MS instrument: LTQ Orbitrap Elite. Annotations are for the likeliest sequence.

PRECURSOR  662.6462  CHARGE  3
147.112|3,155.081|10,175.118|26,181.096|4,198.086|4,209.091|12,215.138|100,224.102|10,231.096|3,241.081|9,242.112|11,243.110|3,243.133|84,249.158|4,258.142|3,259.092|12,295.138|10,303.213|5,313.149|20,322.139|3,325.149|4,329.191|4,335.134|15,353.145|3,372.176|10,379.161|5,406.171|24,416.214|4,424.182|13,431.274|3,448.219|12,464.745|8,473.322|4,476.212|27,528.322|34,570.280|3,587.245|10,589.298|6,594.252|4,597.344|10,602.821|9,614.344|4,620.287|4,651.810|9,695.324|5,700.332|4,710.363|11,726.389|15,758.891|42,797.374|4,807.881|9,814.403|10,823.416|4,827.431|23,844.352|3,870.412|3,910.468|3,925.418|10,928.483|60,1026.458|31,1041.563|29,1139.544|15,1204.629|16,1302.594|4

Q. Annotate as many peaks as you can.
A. {"215.138": "a2", "243.133": "b2", "928.483": "y8-H3PO4", "758.891": "y14-H3PO4²⁺", "528.322": "y4", "1026.458": "y8", "1041.563": "y9-H3PO4", "476.212": "int(PGSAY)", "175.118": "y1", "827.431": "y7-H3PO4", "313.149": "int(PGSA)", "1204.629": "y10-H3PO4", "726.389": "y6-H3PO4", "1139.544": "y9", "259.092": "int(EE)", "242.112": "int(PGS)", "710.363": "y13-H3PO4²⁺", "372.176": "b3", "597.344": "y5-H3PO4", "925.418": "y7", "224.102": "int(PGS-H2O)", "155.081": "int(PG)", "651.810": "y10²⁺", "241.081": "int(EE-H2O)", "807.881": "y14²⁺", "602.821": "y10-H3PO4²⁺", "464.745": "y8-H3PO4²⁺", "589.298": "int(PGSAYI)", "695.324": "y5", "303.213": "y2", "379.161": "int(GSAY)", "823.416": "y15-H3PO4²⁺", "1302.594": "y10", "431.274": "y3", "231.096": "int(TE)", "322.139": "int(SAY)", "570.280": "y9²⁺"}

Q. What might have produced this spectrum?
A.
1) IEEPGSAYITTES(ph)PQKR: 99%